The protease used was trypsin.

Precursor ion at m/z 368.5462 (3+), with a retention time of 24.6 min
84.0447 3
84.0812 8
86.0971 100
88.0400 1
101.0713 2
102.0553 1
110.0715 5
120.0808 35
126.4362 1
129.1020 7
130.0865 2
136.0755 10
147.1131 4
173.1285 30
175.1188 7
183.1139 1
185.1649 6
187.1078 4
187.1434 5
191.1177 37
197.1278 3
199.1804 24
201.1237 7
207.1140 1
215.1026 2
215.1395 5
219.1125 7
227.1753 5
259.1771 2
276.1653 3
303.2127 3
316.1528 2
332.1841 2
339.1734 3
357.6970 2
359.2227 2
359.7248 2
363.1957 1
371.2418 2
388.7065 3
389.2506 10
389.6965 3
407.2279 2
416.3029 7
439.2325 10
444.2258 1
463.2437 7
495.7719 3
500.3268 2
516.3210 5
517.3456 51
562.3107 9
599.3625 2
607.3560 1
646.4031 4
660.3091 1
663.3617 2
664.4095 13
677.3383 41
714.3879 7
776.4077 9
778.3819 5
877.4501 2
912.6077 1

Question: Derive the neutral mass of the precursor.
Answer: 1102.617 Da; that is (m/z − 1.00728) times 3.

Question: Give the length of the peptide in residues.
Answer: Its length is 9 residues.

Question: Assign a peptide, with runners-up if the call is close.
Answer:
1) LLTVDVC(cam)KR	0.99

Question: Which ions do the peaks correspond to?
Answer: immonium K-NH3 (84.0812) | immonium L/I (86.0971) | immonium D (88.0400) | int TV-CO (173.1285) | y1 (175.1188) | int TV-H2O (183.1139) | int VD-CO (187.1078) | int LT-CO (187.1434) | int LT-H2O (197.1278) | a2 (199.1804) | int TV (201.1237) | int VD (215.1026) | int LT (215.1395) | b2 (227.1753) | y2 (303.2127) | y5(2+) (339.1734) | y6(2+) (388.7065) | y7(2+) (439.2325) | y3 (463.2437) | y8(2+) (495.7719) | y4 (562.3107) | y5-NH3 (660.3091) | y5 (677.3383) | y6 (776.4077) | y7 (877.4501)

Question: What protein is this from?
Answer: LAA1-like C-terminal TPR repeats domain-containing protein (SMACR_01948, A0A8S8ZKV3), residues 678 to 686.

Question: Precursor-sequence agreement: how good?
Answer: The expected m/z is 368.5462, making the error -0.1 ppm.